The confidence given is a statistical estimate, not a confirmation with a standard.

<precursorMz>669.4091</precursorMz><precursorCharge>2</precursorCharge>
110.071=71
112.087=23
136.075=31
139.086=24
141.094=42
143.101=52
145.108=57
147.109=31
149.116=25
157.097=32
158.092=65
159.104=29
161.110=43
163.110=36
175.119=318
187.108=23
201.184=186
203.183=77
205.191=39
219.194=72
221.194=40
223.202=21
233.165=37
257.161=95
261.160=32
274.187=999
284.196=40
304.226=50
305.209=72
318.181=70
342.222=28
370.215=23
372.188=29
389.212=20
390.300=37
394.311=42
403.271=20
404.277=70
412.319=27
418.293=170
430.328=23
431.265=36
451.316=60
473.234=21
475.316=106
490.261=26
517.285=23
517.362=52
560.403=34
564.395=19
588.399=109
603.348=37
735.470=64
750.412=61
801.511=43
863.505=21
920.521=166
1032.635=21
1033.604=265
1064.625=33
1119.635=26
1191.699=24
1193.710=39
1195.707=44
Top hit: (itraq8)-LGLFLTDVR
Probability: 0.99
Formula: C55[13C]7H104N15[15N]O16; Precursor error: +1.1 ppm; Matched intensity: 57%; Protein match: ABC transporter domain-containing protein (PTTT1_LOCUS23513, A0A8J9T3L7); Protein positions: 1287-1295; Residues whose order the peaks leave open: none
Peak assignments:
175.119  y1+ +R
274.187  y2+ +V
389.212  y3+ +D
490.261  y4+ +T
603.348  y5+ +L
750.412  y6+ +F
863.505  y7+ +L
920.521  y8+ +G
418.293  b1+ +(itraq8)-L
475.316  b2+ +G
588.399  b3+ +L
735.470  b4+ +F
1064.625  b7+ +LTD
158.092  y1-NH3+
257.161  y2-NH3+
372.188  y3-NH3+
473.234  y4-NH3+
390.300  a1+
560.403  a3+
233.165  internal-LF-CO
261.160  internal-LF
318.181  internal-GLF
431.265  internal-GLFL
112.087  imm R-NH3

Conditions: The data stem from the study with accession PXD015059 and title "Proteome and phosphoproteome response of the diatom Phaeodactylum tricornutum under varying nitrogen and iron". Source organism: Phaeodactylum tricornutum. Sample conditions: material: cells. Cleaved with trypsin. MS used: LTQ Orbitrap Velos.